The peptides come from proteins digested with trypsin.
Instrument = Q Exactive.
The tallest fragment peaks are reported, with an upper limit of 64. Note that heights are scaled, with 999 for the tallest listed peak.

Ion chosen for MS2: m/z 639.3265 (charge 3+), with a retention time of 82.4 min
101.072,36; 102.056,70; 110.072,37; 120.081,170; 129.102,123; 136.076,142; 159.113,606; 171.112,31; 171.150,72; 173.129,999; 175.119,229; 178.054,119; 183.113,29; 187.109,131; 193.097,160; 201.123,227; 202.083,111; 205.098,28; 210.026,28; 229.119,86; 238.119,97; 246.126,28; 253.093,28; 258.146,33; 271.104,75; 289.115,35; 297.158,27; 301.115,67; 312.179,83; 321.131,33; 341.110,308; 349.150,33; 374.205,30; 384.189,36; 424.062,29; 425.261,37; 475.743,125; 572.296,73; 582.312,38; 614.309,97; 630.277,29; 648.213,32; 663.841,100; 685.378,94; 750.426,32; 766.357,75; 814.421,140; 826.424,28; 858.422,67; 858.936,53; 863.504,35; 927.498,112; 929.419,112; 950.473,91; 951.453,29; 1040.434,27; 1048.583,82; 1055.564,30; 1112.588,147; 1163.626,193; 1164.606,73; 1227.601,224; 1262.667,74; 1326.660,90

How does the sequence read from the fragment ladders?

A precursor at m/z 639.3265 with charge 3+ means a neutral mass of 1914.958 Da.

y series, C-terminal end first, starting from the mass of water plus a proton (19.018):
y1 175.119: +156.101 = R
y2 312.179: +137.060 = H
y3 425.261: +113.082 = L/I
y4 572.296: +147.035 = M(+15.99)
y5 685.378: +113.082 = L/I
y6 814.421: +129.043 = E
y7 927.498: +113.077 = L/I
y8 1055.564: +128.066 = Q
y9 1112.588: +57.024 = G
y10 1227.601: +115.013 = D
y11 1326.660: +99.059 = V
Intact peptide (MH+) less the final y ion: 589.30 = residues not identified by this step

The b ladder begins at 1.007 (a proton) and is read from the N-terminus:
b2 201.123: +200.116 = a gap that fits L/I + S, or T + V (order open)
b3 258.146: +57.023 = G

The complement of y 1326.660 lies 332.17 from b 258.146: residues not identified by this step

That gives [200.116]G[332.17]VDGQLELM(ox)LHR; these steps do not settle the rest. L is written for L/I.

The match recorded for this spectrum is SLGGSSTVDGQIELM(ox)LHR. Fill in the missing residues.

The gap of 200.116 is SL, calculated 200.116.
The gap of 332.17 is GSST, calculated 332.133.
Whole peptide: calculated 1914.947 Da, measured 1914.958.

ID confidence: secure, 99%
Peaks accounted for: 175.119 (y1), 312.179 (y2), 425.261 (y3), 572.296 (y4), 685.378 (y5), 814.421 (y6), 927.498 (y7), 1055.564 (y8), 1112.588 (y9), 1227.601 (y10), 614.309 (y10++), 1326.660 (y11), 663.841 (y11++), 858.422 (y16++), 201.123 (b2), 258.146 (b3), 750.426 (y6-CH4SO), 863.504 (y7-CH4SO), 1048.583 (y9-CH4SO), 582.312 (y10-CH4SO++), 826.424 (y16-CH4SO++), 183.113 (b2-H2O), 297.158 (b4-H2O), 384.189 (b5-H2O), 173.129 (a2), 171.112 (int(LG)), 202.083 (int(GGS)), 289.115 (int(GGSS)), 301.115 (int(DGQ)), 101.072 (immonium Q), 102.056 (immonium E), 110.072 (immonium H)